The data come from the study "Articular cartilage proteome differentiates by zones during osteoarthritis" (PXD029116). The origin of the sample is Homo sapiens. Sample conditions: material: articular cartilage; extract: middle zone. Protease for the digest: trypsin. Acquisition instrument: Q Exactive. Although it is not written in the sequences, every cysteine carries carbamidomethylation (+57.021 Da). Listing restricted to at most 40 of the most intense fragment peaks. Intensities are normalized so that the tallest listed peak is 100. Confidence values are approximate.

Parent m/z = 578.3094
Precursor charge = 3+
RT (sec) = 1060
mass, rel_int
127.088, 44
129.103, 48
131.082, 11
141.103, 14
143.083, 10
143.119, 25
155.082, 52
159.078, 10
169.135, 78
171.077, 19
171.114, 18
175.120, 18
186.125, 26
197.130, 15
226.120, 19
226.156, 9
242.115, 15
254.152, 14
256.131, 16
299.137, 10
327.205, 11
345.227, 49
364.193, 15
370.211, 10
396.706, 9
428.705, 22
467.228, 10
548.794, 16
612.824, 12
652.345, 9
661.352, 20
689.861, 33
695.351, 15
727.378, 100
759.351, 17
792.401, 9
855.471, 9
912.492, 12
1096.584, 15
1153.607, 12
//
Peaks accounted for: 175.120 = y1; 345.227 = y3; 727.378 = y7; 364.193 = y7²⁺; 855.471 = y8; 912.492 = y9; 1096.584 = y11; 548.794 = y11²⁺; 1153.607 = y12; 612.824 = y13²⁺; 661.352 = y14²⁺; 689.861 = y15²⁺; 159.078 = b2; 256.131 = b3; 652.345 = y14-H2O²⁺; 131.082 = a2; 127.088 = internal-GP-CO; 143.083 = internal-GP[Oxidation]-CO; 143.119 = internal-GL-CO; 155.082 = internal-GP; 169.135 = internal-PV-CO; 171.077 = internal-GP[Oxidation]; 171.114 = internal-GL; 186.125 = internal-GK; 197.130 = internal-PV; 226.120 = internal-GPA; 242.115 = internal-AGP[Oxidation]; 254.152 = internal-GPV; 299.137 = internal-GP[Oxidation]AG; 370.211 = internal-P[Oxidation]AGK; 467.228 = internal-PAGP[Oxidation]AG
Best hit: TGPVGPAGP[Oxidation]AGKP[Oxidation]GPDGLR - 70%; else another sequence or form - 30%
Precursor neutral mass: 1731.906 Da